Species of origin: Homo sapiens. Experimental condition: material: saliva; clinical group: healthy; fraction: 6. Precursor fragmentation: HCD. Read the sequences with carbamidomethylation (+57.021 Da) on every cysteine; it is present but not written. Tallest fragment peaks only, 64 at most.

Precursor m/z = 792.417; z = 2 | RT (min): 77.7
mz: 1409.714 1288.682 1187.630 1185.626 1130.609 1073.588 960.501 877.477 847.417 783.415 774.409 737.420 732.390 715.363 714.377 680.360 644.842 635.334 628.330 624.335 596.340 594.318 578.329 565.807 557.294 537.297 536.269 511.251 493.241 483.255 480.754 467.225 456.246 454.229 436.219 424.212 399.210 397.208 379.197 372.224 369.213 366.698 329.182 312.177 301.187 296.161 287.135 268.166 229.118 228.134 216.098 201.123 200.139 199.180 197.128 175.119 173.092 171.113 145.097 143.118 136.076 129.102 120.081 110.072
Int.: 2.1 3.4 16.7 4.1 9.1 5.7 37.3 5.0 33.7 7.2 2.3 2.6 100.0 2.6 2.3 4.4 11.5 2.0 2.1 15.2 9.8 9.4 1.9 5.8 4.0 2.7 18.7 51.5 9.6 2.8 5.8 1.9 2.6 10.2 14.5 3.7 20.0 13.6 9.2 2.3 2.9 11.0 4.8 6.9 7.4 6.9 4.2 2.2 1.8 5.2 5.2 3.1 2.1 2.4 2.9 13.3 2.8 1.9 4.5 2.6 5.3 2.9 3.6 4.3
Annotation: y1 at 175.119 | y2 at 312.177 | y3 at 399.210 | y4 at 536.269 | y5 at 635.334 | y6 at 732.390 | y7 at 847.417 | y7^2 at 424.212 | y8 at 960.501 | y8^2 at 480.754 | y9 at 1073.588 | y9^2 at 537.297 | y10 at 1130.609 | y10^2 at 565.807 | y11 at 1187.630 | y11^2 at 594.318 | y12 at 1288.682 | y12^2 at 644.842 | y13^2 at 680.360 | b3 at 296.161 | b4 at 397.208 | b5 at 454.229 | b6 at 511.251 | b7 at 624.335 | b8 at 737.420 | b12 at 1185.626 | b14 at 1409.714 | y6-H2O at 714.377 | y6-NH3 at 715.363 | y10-NH3^2 at 557.294 | b4-H2O at 379.197 | b5-H2O at 436.219 | b6-H2O at 493.241 | a2 at 197.128 | a3 at 268.166 | a4 at 369.213 | a6 at 483.255 | a7 at 596.340 | precursor-H2O^2 at 783.415 | int. GI-CO at 143.118 | int. AT-CO at 145.097 | int. GI at 171.113 | int. AT at 173.092 | int. ID-CO at 201.123 | int. TGG at 216.098 | int. GGI at 228.134 | int. ID at 229.118 | int. ATGG at 287.135 | int. TGGI at 329.182 | imm(H) at 110.072
Rank 1: (pyro)-QIATGGIIDPVHSHR
Match confidence: 99%
Modifications: cyclisation to pyroglutamate on the N-terminus
Chemical formula: C69H110N22O21
Matched intensity: 91%
Cleavages seen: 13 of 14
Residues whose order the peaks leave open: Q1-I2